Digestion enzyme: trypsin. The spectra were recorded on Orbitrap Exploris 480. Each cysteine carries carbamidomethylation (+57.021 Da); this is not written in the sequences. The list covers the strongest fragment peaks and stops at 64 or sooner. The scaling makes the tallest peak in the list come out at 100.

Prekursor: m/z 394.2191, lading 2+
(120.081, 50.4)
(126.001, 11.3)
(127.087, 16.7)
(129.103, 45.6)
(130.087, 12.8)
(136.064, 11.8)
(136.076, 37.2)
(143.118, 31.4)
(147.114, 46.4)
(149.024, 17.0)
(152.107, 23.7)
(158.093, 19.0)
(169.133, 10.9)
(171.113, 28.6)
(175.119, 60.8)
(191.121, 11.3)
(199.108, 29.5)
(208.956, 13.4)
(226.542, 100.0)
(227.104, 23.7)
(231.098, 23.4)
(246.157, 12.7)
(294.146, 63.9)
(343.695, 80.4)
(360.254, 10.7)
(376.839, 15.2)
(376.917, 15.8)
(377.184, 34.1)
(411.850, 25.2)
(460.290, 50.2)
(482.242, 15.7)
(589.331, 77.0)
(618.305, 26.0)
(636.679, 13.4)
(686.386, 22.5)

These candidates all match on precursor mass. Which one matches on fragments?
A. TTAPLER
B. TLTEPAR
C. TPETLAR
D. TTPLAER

C

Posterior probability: 99%
Peak labels:
158.093: y1-NH3
171.113: a2
175.119: y1
199.108: b2
246.157: y2
343.695: y6²⁺
460.290: y4
589.331: y5
686.386: y6